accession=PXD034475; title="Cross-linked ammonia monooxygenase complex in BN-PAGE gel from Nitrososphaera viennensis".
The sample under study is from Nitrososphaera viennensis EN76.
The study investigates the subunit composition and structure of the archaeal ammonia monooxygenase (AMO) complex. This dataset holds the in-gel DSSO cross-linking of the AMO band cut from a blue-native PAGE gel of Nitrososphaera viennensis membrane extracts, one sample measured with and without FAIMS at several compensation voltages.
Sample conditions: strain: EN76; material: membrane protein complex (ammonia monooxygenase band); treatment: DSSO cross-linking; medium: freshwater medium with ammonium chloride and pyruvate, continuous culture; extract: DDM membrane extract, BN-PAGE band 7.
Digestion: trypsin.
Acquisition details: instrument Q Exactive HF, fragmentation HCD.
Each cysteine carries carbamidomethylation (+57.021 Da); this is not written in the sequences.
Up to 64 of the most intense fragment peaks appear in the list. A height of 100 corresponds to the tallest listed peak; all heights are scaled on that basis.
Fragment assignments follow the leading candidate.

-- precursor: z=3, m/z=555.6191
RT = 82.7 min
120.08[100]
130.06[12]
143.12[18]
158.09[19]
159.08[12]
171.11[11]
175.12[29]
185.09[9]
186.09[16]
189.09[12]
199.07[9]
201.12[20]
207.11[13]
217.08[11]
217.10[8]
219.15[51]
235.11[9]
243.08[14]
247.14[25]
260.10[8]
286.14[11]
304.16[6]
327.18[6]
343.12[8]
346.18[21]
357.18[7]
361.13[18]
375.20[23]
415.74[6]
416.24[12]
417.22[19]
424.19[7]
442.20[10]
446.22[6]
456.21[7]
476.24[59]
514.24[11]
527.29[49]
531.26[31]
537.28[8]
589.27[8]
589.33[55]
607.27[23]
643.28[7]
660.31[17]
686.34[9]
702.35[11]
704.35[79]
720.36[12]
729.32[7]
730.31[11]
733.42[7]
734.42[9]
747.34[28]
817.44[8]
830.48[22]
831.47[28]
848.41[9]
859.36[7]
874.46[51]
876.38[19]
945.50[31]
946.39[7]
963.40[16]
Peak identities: 120.08 imm F; 143.12 internal-GL-CO; 158.09 y1-NH3; 159.08 internal-SA; 171.11 internal-GL; 175.12 y1; 219.15 a2; 247.14 b2; 286.14 internal-GLD; 304.16 y2; 357.18 internal-DIAG; 361.13 internal-SASD; 375.20 y3; 476.24 y4; 589.33 y5; 607.27 b6; 686.34 y6-H2O; 704.35 y6; 720.36 b7; 817.44 y7; 848.41 b9; 874.46 y8; 945.50 y9
Rank 1: FVSASDIAGLDLTAER (firm)
Monoisotopic mass: 1663.8417 Da
Error: -3.7 ppm
Matched intensity: 55%
Neutral mass: 1663.835 Da